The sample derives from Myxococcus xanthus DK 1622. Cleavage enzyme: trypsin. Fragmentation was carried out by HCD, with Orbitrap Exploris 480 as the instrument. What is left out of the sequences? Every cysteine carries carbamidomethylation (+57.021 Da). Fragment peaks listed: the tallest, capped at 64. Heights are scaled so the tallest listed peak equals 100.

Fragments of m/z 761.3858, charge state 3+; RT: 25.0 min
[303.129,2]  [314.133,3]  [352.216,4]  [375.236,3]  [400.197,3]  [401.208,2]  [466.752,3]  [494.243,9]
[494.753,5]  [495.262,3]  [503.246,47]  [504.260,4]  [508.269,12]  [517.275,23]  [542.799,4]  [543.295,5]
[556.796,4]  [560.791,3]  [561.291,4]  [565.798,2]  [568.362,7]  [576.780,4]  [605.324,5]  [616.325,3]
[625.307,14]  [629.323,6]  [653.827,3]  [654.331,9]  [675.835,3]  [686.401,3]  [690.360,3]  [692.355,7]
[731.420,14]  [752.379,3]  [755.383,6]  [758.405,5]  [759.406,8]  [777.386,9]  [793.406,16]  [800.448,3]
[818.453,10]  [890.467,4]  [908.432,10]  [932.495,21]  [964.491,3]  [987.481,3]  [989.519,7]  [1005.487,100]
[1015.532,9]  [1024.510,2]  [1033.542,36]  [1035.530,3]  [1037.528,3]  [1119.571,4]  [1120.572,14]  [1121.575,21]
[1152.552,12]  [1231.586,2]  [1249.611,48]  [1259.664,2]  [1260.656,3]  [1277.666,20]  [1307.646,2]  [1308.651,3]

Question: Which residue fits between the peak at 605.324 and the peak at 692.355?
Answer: The separation is 87.031, consistent with serine (S) at residue mass 87.032.

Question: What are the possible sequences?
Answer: IRINAYSNTPFPDTSTELSR
Confidence in the match: 99%
Lower-ranked matches: -

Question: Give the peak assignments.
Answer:
ion	m/z
internal-SNT	303.129
internal-PDT	314.133
y(3)	375.236
b(8)^2+	466.752
y(9)-18^2+	494.243
y(9)^2+	503.246
b(9)-18^2+	508.269
b(9)^2+	517.275
b(10)-18^2+	556.796
b(10)^2+	565.798
b(5)	568.362
y(10)^2+	576.780
y(5)	605.324
y(11)^2+	625.307
y(12)^2+	675.835
y(6)	692.355
b(6)	731.420
precursor-18^3+	755.383
y(7)	793.406
b(7)-18	800.448
b(7)	818.453
y(8)	908.432
b(8)	932.495
y(9)-18	987.481
y(9)	1005.487
b(9)-18	1015.532
b(9)	1033.542
y(10)	1152.552
y(11)-18	1231.586
y(11)	1249.611
b(11)-18	1259.664
b(11)	1277.666